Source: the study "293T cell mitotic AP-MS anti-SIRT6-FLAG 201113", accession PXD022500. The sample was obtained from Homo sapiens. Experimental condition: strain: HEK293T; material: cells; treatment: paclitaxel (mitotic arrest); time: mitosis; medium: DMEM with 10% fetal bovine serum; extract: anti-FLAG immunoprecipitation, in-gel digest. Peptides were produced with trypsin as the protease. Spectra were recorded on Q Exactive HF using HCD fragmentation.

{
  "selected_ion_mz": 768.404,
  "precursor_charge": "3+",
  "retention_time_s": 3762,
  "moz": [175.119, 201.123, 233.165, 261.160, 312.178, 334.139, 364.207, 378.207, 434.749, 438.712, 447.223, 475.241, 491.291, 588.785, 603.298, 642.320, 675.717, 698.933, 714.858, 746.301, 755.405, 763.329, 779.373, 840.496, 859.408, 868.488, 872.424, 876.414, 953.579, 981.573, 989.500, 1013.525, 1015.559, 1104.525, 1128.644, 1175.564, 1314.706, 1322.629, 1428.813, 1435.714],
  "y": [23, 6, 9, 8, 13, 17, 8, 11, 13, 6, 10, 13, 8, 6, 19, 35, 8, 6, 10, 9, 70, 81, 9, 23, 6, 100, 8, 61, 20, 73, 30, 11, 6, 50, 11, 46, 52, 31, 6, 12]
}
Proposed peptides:
  LRDQELILFADLLC[Carbamidomethyl]QYHR 99%
Modified residues: carbamidomethylation on C14 | Matched intensity: 90% | Bonds covered: 13 of 17 | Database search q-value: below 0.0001 | Protein match: Mediator of DNA damage checkpoint protein 1 (MDC1, Q14676) | Protein positions: 115-132 | Taxon: Homo sapiens | Neutral mass: 2302.190 Da | Order not shown by the fragments: L1-E5
Peak annotations: 175.119 (y1) | 233.165 (int(LF-CO)) | 261.160 (int(LF)) | 312.178 (y2) | 334.139 (int(FAD)) | 378.207 (b6++) | 434.749 (b7++) | 438.712 (y6++) | 447.223 (int(LFAD)) | 475.241 (y3) | 491.291 (b8++) | 603.298 (y4) | 642.320 (b5) | 746.301 (y5-NH3) | 755.405 (b6) | 763.329 (y5) | 840.496 (a7) | 868.488 (b7) | 876.414 (y6) | 953.579 (a8) | 981.573 (b8) | 989.500 (y7) | 1104.525 (y8) | 1128.644 (b9) | 1175.564 (y9) | 1314.706 (b11) | 1322.629 (y10) | 1435.714 (y11)